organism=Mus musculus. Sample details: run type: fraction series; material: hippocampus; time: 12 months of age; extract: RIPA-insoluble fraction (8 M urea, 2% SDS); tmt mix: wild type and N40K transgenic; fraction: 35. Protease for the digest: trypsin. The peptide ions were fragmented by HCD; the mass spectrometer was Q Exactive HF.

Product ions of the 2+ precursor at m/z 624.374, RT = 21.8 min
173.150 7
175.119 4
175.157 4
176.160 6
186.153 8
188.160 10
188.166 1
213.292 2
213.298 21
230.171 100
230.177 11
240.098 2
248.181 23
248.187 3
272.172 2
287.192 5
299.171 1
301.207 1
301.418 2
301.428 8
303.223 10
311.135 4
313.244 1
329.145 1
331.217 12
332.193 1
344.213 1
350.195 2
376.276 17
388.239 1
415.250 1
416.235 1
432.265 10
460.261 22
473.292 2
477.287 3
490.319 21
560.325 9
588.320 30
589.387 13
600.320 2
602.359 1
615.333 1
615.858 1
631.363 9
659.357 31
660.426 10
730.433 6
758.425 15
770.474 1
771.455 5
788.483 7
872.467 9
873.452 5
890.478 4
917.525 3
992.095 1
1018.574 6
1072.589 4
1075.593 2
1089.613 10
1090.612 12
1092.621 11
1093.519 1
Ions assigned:
* 376.276 = y1 +K[TMT6plex]
* 490.319 = y2 +N
* 589.387 = y3 +V
* 660.426 = y4 +A
* 788.483 = y5 +Q
* 917.525 = y6 +E
* 331.217 = b1 +[TMT6plex]-T
* 460.261 = b2 +E
* 588.320 = b3 +Q
* 659.357 = b4 +A
* 758.425 = b5 +V
* 872.467 = b6 +N
* 473.292 = y2-NH3
* 771.455 = y5-NH3
* 303.223 = a1
* 432.265 = a2
* 560.325 = a3
* 631.363 = a4
* 730.433 = a5
* 615.858 = p-NH3++
* 299.171 = QAV internal
* 311.135 = EQA-H2O internal
* 329.145 = EQA internal
* 230.171 = cleaved tag
Interpretation: [TMT6plex]-TEQAVNK[TMT6plex] 99%
Molecular formula: C48[13C]8H96N12[15N]2O17
Calculated monoisotopic mass: 1246.7287 Da
Cleavages seen: 6 of 6
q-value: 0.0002
Protein: Calcium-independent phospholipase A2-gamma (Pnpla8, Q8K1N1)
Neutral mass: 1246.733 Da
Residues whose order the peaks leave open: none